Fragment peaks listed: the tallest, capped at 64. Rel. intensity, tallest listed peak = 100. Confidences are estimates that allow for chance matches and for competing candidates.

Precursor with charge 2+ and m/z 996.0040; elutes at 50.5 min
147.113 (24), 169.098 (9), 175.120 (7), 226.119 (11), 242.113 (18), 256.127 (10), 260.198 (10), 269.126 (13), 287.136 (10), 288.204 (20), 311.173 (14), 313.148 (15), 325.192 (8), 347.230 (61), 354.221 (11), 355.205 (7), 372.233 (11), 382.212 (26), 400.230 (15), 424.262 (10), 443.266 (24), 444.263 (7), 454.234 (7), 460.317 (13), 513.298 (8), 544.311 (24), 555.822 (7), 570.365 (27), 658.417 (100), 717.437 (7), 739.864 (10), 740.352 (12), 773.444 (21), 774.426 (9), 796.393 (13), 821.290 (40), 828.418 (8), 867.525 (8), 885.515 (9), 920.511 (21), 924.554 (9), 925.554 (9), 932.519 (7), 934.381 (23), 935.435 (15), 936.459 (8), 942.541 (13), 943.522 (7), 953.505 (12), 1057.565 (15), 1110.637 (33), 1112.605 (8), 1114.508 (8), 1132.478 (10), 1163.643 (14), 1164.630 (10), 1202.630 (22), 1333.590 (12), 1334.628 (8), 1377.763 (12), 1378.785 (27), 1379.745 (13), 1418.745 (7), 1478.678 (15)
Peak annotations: 147.113 = y1, 260.198 = y2, 269.126 = b4-H2O, 287.136 = b4, 347.230 = y3, 382.212 = b5-H2O, 460.317 = y4, 513.298 = b6, 658.417 = y6, 773.444 = y7, 796.393 = y14 2+, 920.511 = y8, 1057.565 = y9, 1333.590 = b13
Plausible peptides:
#1 AGASIIGVNC[Trioxidation]HFDPTISLK 0.85
Elemental formula: C86H139N23O29S
Monoisotopic mass: 1989.9830 Da
Precursor error: +5.3 ppm
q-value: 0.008
Protein: Betaine--homocysteine S-methyltransferase 1 (BHMT, Q93088)
Location: 208-226
Neutral mass: 1989.993 Da
Residues the ladder does not order: A1-S4, G7-C10, P14-T15

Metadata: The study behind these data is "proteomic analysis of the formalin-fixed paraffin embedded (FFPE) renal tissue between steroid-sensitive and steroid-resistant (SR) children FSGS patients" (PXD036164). Biological source: Homo sapiens. Pediatric focal segmental glomerulosclerosis patients were compared by steroid response to find proteins and pathways linked to steroid resistance. Formalin-fixed paraffin-embedded renal biopsies from steroid-sensitive and steroid-resistant patients were profiled by label-free LC-MS/MS proteomics. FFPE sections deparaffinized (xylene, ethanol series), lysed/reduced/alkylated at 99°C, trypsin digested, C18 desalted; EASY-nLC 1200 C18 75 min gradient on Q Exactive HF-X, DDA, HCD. Recorded for this sample: material: kidney biopsy, formalin-fixed paraffin-embedded; clinical group: focal segmental glomerulosclerosis (children). Protease: trypsin. For these spectra the fragmentation method was HCD.